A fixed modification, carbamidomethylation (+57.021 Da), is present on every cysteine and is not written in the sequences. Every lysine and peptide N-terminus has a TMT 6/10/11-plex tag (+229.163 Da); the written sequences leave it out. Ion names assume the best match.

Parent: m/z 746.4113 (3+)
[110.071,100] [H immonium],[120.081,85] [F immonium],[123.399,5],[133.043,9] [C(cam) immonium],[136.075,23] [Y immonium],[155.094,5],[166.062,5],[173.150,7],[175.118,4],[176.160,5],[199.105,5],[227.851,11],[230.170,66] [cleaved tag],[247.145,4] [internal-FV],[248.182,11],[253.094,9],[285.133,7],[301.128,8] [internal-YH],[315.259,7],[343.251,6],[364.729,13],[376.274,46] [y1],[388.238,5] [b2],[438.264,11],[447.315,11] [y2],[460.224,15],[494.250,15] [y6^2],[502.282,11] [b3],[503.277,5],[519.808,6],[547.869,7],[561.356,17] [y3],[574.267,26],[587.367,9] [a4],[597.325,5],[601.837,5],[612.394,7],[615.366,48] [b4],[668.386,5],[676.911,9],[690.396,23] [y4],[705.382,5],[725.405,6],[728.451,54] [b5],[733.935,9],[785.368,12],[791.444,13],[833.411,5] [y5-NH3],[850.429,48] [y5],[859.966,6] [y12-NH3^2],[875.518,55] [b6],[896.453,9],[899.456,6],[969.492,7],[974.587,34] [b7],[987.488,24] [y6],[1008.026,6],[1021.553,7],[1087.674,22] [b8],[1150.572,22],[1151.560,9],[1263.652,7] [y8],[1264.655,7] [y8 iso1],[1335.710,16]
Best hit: ASNLIFVLYHCENAK
ID confidence: confident
Formula: C96[13C]8H163N23[15N]2O27S
Protein: Multiple inositol polyphosphate phosphatase 1 (MINPP1, Q9UNW1)
Neutral mass: 2236.212 Da
Order not shown by the fragments: A1-S2

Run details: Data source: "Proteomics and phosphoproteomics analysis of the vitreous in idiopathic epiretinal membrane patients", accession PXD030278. Species: Homo sapiens. Sample conditions: material: vitreous humor. The peptides come from proteins digested with trypsin. Precursors were fragmented using HCD; instrument: Orbitrap Exploris 480.